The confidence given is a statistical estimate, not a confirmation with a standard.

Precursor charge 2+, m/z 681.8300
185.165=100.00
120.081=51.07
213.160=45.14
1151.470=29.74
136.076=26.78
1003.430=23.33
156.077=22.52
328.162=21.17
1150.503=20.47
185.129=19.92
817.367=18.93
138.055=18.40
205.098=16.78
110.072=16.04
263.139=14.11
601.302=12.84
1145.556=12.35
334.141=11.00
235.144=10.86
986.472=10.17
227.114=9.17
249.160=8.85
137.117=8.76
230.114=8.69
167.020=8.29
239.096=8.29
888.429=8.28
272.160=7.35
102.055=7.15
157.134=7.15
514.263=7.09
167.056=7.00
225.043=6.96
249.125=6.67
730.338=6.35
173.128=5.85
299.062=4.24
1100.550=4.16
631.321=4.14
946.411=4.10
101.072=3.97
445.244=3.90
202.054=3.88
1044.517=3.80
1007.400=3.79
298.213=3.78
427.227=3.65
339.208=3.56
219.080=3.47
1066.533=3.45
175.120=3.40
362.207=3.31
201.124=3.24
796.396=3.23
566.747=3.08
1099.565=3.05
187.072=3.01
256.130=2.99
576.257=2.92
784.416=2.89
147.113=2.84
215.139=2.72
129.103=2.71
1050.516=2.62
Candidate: LVFGESESSVTAH, probability 99%
PTMs: none
Chemical formula: C59H91N15O22
Monoisotopic mass: 1361.6463 Da
Order not fixed by the main ion series: L1-V2, E7-S8
What each peak is:
185.165=100.00 [a(2)]
120.081=51.07 [immonium F]
213.160=45.14 [b(2)]
1151.470=29.74 [n/a]
136.076=26.78 [n/a]
1003.430=23.33 [y(10)]
156.077=22.52 [y(1)]
328.162=21.17 [y(3)]
1150.503=20.47 [y(11)]
185.129=19.92 [n/a]
817.367=18.93 [y(8)]
138.055=18.40 [n/a]
205.098=16.78 [int. FG]
110.072=16.04 [immonium H]
263.139=14.11 [n/a]
601.302=12.84 [n/a]
1145.556=12.35 [n/a]
334.141=11.00 [int. FGE]
235.144=10.86 [n/a]
986.472=10.17 [n/a]
227.114=9.17 [y(2)]
249.160=8.85 [n/a]
137.117=8.76 [n/a]
230.114=8.69 [n/a]
167.020=8.29 [n/a]
239.096=8.29 [n/a]
888.429=8.28 [n/a]
272.160=7.35 [int. VTA]
102.055=7.15 [immonium E]
157.134=7.15 [n/a]
514.263=7.09 [y(5)]
167.056=7.00 [n/a]
225.043=6.96 [n/a]
249.125=6.67 [n/a]
730.338=6.35 [y(7)]
173.128=5.85 [int. VT-CO]
299.062=4.24 [n/a]
1100.550=4.16 [n/a]
631.321=4.14 [n/a]
946.411=4.10 [y(9)]
101.072=3.97 [n/a]
445.244=3.90 [n/a]
202.054=3.88 [n/a]
1044.517=3.80 [n/a]
1007.400=3.79 [n/a]
298.213=3.78 [n/a]
427.227=3.65 [y(4)]
339.208=3.56 [n/a]
219.080=3.47 [n/a]
1066.533=3.45 [n/a]
175.120=3.40 [n/a]
362.207=3.31 [n/a]
201.124=3.24 [int. VT]
796.396=3.23 [n/a]
566.747=3.08 [y(11)-H2O^2+]
1099.565=3.05 [n/a]
187.072=3.01 [int. GE]
256.130=2.99 [n/a]
576.257=2.92 [n/a]
784.416=2.89 [n/a]
147.113=2.84 [n/a]
215.139=2.72 [n/a]
129.103=2.71 [n/a]
1050.516=2.62 [n/a]

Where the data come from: organism=Homo sapiens. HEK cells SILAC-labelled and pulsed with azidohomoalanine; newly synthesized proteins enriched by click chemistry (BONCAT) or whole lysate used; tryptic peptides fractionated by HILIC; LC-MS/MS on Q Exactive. The sample: material: cultured cells; fraction: HILIC fraction 09. Fragmentation used: HCD.